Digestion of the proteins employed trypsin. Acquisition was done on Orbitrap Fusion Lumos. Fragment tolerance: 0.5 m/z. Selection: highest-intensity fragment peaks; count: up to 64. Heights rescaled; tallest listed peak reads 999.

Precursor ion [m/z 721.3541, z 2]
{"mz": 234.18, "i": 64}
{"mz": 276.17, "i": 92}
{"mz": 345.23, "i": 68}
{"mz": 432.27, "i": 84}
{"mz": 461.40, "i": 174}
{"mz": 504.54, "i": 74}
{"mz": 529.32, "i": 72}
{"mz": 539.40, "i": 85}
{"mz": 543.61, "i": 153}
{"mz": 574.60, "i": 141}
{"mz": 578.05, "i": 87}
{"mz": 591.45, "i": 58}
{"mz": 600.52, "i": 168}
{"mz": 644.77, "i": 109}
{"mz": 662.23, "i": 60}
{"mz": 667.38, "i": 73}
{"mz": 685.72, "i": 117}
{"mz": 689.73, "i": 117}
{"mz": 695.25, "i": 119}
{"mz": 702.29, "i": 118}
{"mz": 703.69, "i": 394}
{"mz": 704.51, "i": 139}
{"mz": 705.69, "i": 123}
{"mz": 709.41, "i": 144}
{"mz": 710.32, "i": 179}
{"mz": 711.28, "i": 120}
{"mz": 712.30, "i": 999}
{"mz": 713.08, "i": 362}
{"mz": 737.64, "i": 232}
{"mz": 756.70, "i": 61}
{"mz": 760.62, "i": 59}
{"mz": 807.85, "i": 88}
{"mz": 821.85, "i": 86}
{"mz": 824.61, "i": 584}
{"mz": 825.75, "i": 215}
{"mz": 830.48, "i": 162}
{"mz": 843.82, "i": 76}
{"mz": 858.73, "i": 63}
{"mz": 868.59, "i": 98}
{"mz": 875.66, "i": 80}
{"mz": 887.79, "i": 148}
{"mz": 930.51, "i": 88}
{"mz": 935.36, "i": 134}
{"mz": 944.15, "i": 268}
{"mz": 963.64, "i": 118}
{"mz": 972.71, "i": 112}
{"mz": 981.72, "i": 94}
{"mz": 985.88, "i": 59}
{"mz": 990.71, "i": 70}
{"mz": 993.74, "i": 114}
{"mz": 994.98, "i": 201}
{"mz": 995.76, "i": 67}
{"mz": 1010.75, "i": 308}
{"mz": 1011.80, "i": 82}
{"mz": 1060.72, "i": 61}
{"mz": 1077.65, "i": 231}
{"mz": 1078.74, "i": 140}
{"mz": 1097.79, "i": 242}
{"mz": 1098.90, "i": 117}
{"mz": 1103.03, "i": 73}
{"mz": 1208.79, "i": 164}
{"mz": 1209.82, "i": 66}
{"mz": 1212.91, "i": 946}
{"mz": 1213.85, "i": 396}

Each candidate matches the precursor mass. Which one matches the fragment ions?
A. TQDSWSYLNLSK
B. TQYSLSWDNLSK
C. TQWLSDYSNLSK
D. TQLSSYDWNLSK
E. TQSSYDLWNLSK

A, that is, TQDSWSYLNLSK. Matching the b and y ions to the spectrum gives 14 for A, 5 for B, 7 for C, 5 for D and 7 for E.

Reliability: secure, 99%
Ions assigned: {"b3": 345.23, "b4": 432.27, "y4": 461.40, "y5": 574.60, "b5-H2O": 600.52, "y11-H2O^2": 662.23, "p-H2O^2": 712.30, "y6": 737.64, "y7": 824.61, "y7 isotope": 825.75, "b7": 868.59, "b8-H2O": 963.64, "b8": 981.72, "y8-NH3": 993.74, "y8": 1010.75, "y8 isotope": 1011.80, "b9-H2O": 1077.65, "b9-H2O isotope": 1078.74, "y9": 1097.79, "y9 isotope": 1098.90, "b10": 1208.79, "b10 isotope": 1209.82, "y10": 1212.91, "y10 isotope": 1213.85}